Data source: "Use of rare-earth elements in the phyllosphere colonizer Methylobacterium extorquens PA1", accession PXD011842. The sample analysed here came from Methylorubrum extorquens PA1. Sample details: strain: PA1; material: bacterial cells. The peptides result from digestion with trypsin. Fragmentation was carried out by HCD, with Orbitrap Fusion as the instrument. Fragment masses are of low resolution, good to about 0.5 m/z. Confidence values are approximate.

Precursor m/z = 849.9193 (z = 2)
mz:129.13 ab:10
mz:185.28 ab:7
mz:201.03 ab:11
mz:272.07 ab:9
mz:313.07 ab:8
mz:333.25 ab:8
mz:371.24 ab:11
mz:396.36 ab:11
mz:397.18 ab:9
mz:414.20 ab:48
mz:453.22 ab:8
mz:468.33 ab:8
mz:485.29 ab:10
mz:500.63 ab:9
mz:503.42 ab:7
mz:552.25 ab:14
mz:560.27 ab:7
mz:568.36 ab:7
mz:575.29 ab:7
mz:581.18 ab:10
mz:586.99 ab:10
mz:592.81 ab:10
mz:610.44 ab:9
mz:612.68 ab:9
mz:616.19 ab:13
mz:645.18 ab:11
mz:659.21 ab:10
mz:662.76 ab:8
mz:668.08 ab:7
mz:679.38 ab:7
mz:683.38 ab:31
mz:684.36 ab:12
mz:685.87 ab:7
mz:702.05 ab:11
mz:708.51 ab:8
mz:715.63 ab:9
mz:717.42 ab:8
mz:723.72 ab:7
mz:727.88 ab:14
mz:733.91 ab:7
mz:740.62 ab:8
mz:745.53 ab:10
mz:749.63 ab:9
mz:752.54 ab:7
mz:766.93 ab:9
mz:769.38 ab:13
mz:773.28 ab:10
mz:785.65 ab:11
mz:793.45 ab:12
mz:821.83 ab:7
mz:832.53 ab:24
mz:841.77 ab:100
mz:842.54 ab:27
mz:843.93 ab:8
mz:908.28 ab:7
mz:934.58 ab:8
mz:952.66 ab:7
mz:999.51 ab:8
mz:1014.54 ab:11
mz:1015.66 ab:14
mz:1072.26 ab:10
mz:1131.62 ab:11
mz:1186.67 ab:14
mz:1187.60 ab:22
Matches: {"LAQTVGDTDDPTAPAAR": "99%"}
Intensity explained: 39%; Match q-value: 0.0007
Ion assignments:
* 185.28 = b2
* 313.07 = b3
* 396.36 = b4-H2O or y4-H2O
* 414.20 = y4 or b4
* 468.33 = y5-NH3
* 485.29 = y5
* 552.25 = b6-H2O
* 568.36 = y6-H2O
* 683.38 = y7
* 684.36 = y7 M+1
* 769.38 = b8-NH3
* 793.45 = y16++
* 841.77 = prec-NH3++
* 999.51 = b10-NH3
* 1014.54 = y10
* 1186.67 = y12